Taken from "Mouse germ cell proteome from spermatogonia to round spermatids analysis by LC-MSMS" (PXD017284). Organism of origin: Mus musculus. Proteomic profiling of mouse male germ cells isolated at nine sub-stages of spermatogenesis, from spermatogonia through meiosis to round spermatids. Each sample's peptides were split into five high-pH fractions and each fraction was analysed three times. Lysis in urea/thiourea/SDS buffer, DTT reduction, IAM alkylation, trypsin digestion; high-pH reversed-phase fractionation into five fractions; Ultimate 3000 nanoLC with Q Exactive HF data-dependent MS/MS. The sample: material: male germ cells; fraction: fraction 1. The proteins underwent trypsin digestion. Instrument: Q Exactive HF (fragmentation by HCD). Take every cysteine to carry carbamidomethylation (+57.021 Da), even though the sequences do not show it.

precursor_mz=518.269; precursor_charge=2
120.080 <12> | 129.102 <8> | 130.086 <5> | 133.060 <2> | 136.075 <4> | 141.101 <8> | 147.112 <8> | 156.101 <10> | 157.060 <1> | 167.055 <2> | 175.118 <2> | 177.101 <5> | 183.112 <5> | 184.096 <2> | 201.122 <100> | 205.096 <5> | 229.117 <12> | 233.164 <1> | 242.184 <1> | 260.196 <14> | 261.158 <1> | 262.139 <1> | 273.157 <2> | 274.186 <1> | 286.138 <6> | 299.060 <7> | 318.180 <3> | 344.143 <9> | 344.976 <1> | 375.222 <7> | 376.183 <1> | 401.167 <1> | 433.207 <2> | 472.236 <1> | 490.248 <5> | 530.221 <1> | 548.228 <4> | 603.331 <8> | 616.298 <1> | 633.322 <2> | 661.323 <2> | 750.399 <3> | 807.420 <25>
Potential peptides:
1. DIGFLDDLK | 99%
Theoretical neutral mass: 1034.5284 Da | Explained intensity: 80% | Bond coverage: 7 of 8 | Organism: Mus musculus
Peak identities: 147.112 [y1] | 260.196 [y2] | 375.222 [y3] | 490.248 [y4] | 603.331 [y5] | 750.399 [y6] | 807.420 [y7] | 229.117 [b2] | 286.138 [b3] | 433.207 [b4] | 129.102 [y1-H2O] | 130.086 [y1-NH3] | 242.184 [y2-H2O] | 472.236 [y4-H2O] | 201.122 [a2] | 177.101 [int GF-CO] | 205.096 [int GF] | 233.164 [int FL-CO] | 261.158 [int FL] | 318.180 [int IGF] | 344.143 [int LDD] | 376.183 [int FLD] | 120.080 [imm F]